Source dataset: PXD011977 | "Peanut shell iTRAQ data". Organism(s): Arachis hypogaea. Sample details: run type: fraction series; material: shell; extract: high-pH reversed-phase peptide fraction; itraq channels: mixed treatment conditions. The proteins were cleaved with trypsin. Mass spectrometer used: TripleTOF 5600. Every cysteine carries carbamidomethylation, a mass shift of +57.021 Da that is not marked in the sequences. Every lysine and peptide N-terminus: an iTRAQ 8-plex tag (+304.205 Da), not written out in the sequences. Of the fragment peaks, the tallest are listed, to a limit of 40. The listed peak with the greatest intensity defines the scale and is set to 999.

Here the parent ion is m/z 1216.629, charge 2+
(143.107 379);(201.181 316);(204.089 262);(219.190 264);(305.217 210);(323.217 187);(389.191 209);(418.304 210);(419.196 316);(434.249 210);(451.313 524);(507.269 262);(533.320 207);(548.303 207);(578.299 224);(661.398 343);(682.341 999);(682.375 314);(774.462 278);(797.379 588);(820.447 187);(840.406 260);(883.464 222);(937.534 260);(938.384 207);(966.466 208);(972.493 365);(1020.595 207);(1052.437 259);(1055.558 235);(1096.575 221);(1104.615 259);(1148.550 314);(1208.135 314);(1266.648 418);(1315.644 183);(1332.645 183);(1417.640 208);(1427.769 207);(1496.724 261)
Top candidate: ENLLYTEVAEGINSYGVTR 90%
Mods: only the fixed ones; Elemental formula: C100[13C]7H170N27[15N]O36; Calculated mass: 2431.2538 Da; Share of listed intensity explained: 35%; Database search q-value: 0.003; Measured neutral mass: 2431.243 Da; Stretches of unproven order: T6-V8, A9-E10, G11-N13, S14-R19
Fragment matches:
* 682.341 = y6+
* 966.466 = y9+
* 434.249 = b1+
* 548.303 = b2+
* 661.398 = b3+
* 774.462 = b4+
* 937.534 = b5+
* 1266.648 = b8+
* 578.299 = y5-NH3+
* 1148.550 = y11-H2O+
* 1020.595 = b6-H2O+
* 1208.135 = precursor-NH3++